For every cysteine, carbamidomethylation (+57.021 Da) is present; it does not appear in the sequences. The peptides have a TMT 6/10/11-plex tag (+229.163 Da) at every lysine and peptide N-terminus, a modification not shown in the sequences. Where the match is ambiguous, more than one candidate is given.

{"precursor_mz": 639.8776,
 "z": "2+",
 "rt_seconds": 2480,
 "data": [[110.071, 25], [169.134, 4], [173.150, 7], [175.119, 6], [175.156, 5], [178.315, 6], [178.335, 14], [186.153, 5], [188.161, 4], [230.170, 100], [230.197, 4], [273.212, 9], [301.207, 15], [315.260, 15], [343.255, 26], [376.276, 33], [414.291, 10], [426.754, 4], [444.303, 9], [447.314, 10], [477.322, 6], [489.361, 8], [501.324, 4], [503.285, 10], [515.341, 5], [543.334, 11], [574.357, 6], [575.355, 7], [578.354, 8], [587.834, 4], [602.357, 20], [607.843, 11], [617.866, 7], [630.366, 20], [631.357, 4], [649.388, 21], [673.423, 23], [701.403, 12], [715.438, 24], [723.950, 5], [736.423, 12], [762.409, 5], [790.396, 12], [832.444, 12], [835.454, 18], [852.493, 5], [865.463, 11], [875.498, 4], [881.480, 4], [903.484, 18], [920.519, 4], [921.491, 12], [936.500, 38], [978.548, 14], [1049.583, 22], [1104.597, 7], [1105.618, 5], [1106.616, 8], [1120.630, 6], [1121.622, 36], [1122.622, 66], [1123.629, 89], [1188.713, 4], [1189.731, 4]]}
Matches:
  ALESAMAK, confident, 99%
Theoretical neutral mass: 1277.7419 Da; Explained intensity: 34%; Bonds covered: 7 of 7; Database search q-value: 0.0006; Measured neutral mass: 1277.741 Da; Stretches of unproven order: none
Interpreted peaks:
m/z 230.17: whole tag
m/z 376.28: y1
m/z 649.39: y4
m/z 630.37: b4
m/z 903.48: b7
m/z 301.21: b1
m/z 978.55: y7
m/z 832.44: b6
m/z 701.40: b5
m/z 736.42: y5
m/z 543.33: b3
m/z 865.46: y6
m/z 414.29: b2
m/z 447.31: y2
m/z 273.21: a1
m/z 578.35: y3
m/z 515.34: a3

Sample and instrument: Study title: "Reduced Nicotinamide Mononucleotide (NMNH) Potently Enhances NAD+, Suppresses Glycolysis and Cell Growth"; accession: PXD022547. Organism: Homo sapiens. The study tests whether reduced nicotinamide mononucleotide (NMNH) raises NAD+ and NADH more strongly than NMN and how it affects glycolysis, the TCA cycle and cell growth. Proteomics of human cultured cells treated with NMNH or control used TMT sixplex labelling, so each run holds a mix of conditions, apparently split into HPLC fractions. Conditions of this sample: material: cultured cells. The sample was digested using trypsin. Recorded with HCD fragmentation (instrument: Orbitrap Fusion Lumos).